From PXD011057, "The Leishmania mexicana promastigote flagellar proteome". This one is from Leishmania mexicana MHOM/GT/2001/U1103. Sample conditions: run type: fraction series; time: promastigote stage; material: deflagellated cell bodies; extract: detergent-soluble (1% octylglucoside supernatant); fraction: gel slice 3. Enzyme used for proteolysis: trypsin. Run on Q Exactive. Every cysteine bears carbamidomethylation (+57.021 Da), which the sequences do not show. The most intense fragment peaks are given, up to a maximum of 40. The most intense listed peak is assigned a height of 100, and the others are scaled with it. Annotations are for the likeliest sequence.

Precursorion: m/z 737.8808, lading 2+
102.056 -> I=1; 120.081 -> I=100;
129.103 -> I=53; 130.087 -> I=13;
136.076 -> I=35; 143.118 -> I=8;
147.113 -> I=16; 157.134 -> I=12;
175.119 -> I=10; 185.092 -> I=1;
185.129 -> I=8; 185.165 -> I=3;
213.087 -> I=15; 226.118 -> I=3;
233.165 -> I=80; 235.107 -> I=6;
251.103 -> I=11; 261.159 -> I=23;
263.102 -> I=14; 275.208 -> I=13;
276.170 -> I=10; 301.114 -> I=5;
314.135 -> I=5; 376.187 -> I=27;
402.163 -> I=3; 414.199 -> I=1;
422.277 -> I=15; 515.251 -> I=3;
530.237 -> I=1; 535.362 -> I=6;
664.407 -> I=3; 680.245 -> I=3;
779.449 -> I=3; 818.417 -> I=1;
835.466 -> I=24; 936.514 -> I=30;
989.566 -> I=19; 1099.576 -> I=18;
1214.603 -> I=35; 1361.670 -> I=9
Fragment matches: y(1) at 147.113 | y(2) at 275.208 | y(3) at 422.277 | y(4) at 535.362 | y(5) at 664.407 | y(7) at 835.466 | y(8) at 936.514 | y(9) at 1099.576 | y(10) at 1214.603 | y(11) at 1361.670 | b(2) at 261.159 | b(3) at 376.187 | y(1)-H2O at 129.103 | y(1)-NH3 at 130.087 | a(2) at 233.165 | int. FD-CO at 235.107 | int. FD at 263.102 | int. FK at 276.170 | int. GNE at 301.114 | int. TGNE at 402.163 | int. GNEL at 414.199 | imm E at 102.056 | imm F at 120.081 | imm Y at 136.076
Proposed peptide: IFDYTGNELFKK (prob. 99%)
Mods: none; Elemental formula: C70H103N15O20; Monoisotopic mass: 1473.7504 Da; Backbone bonds with an ion: 10 of 11; Protein: Translation initiation factor (LMXM_17_1290, E9ARA1); Position in protein: 566-577; Organism: Leishmania mexicana; Order not shown by the fragments: G6-N7